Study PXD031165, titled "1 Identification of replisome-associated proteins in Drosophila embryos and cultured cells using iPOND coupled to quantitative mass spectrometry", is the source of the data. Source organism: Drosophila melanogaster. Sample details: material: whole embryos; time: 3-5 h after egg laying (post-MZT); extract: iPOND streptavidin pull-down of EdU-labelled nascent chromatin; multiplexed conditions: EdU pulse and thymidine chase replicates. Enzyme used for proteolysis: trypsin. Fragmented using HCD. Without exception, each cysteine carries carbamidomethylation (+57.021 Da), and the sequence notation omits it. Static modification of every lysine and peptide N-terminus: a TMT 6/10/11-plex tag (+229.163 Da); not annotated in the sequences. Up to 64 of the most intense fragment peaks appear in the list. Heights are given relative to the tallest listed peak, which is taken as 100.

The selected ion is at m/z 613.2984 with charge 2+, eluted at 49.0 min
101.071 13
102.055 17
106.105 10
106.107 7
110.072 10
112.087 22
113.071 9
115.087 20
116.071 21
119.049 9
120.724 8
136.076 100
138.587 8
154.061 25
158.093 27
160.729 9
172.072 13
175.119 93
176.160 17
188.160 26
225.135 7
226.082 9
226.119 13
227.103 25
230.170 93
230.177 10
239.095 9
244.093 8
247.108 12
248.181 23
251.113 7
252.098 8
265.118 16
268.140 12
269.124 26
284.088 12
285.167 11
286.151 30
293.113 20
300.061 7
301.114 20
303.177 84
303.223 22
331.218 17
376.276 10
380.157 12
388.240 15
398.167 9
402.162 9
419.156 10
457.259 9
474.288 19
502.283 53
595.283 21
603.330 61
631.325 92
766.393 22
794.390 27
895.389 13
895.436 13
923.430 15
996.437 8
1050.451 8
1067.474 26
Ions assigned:
175.119 y1 +R
303.177 y2 +Q
595.283 y4 +YE
895.389 y7 +GNE
331.218 b1 +T
388.240 b2 +G
502.283 b3 +N
631.325 b4 +E
794.390 b5 +Y
923.430 b6 +E
158.093 y1-17
285.167 y2-18
286.151 y2-17
303.223 a1
474.288 a3
603.330 a4
766.393 a5
895.436 a6
172.072 int GN
226.082 int NE-18
244.093 int NE
265.118 int EY-28
293.113 int EY
301.114 int GNE
101.071 imm. Q
102.055 imm. E
112.087 imm. R-17
136.076 imm. Y
230.170 cleaved tag
First choice: TGNEYEQR - strong
Chemical formula: C48[13C]4H81N14[15N]O19 | Precursor error: -9.4 ppm | Share of listed intensity explained: 68% | From protein: Poly [ADP-ribose] polymerase (Parp, P35875) | Location: 605-612 | Measured neutral mass: 1224.582 Da